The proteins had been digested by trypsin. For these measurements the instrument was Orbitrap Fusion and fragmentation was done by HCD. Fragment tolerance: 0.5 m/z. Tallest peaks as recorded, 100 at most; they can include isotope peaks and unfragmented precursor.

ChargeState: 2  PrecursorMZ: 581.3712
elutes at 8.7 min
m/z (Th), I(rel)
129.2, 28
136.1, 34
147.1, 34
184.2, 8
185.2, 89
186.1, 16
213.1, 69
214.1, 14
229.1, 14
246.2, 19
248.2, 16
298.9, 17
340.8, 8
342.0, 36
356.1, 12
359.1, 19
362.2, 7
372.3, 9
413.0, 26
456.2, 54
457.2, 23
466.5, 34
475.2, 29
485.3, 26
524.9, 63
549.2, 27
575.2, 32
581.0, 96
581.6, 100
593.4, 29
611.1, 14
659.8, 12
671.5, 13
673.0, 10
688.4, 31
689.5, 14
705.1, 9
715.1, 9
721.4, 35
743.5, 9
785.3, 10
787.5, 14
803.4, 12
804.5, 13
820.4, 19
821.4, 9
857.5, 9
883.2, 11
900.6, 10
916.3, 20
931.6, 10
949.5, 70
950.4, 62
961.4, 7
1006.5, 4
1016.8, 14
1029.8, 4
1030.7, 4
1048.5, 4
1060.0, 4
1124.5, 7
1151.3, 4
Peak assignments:
147.1 y1 +K
246.2 y2 +V
359.1 y3 +L
456.2 y4 +P
593.4 y5 +H
721.4 y6 +K
820.4 y7 +V
949.5 y8 +E
475.2 y8^2
1048.5 y9 +V
524.9 y9^2
213.1 b2 +IV
342.0 b3 +E
803.4 b7
916.3 b8 +L
229.1 y2-17
785.3 b7-18
185.2 a2
821.4 y7+i
Peptide call: IVEVKHPLVK
Confidence in the match: secure
Modifications: none | Chemical formula: C55H96N14O13 | Monoisotopic mass: 1160.7281 Da | Precursor error: -0.2 ppm | Intensity explained: 43% | Precursor neutral mass: 1160.728 Da | Residues whose order the peaks leave open: none